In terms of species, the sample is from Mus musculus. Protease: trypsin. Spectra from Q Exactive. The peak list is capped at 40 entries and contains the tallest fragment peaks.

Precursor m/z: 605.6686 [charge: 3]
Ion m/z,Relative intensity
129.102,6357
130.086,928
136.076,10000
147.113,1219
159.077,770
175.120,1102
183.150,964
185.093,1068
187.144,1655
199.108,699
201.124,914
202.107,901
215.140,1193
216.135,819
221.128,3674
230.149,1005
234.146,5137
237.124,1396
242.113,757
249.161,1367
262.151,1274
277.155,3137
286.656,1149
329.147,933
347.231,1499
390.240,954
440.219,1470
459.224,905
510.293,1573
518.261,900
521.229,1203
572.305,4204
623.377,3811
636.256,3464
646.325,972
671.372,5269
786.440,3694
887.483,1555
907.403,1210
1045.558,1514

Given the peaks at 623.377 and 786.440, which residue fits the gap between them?
The match is tyrosine (Y): gap 163.063, residue mass 163.063.

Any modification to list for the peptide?
None.

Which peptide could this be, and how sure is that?
LTKNDVVGTTYLYLSK, 99%

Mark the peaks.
{"129.102": "y1-H2O", "130.086": "y1-NH3", "136.076": "imm Y", "147.113": "y1", "159.077": "GT internal", "187.144": "a2", "201.124": "LS internal", "215.140": "b2", "216.135": "y2-H2O", "230.149": "TK internal", "234.146": "y2", "249.161": "YL-CO internal", "277.155": "YL internal", "286.656": "b5 2+", "329.147": "NDV internal", "347.231": "y3", "390.240": "LYL internal", "440.219": "YLY internal", "510.293": "y4", "572.305": "b5", "623.377": "y5", "671.372": "b6", "786.440": "y6", "887.483": "y7", "1045.558": "y9"}

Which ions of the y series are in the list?
y1, y2, y3, y4, y5, y6, y7 and y9.

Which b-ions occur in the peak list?
b2, b5 and b6.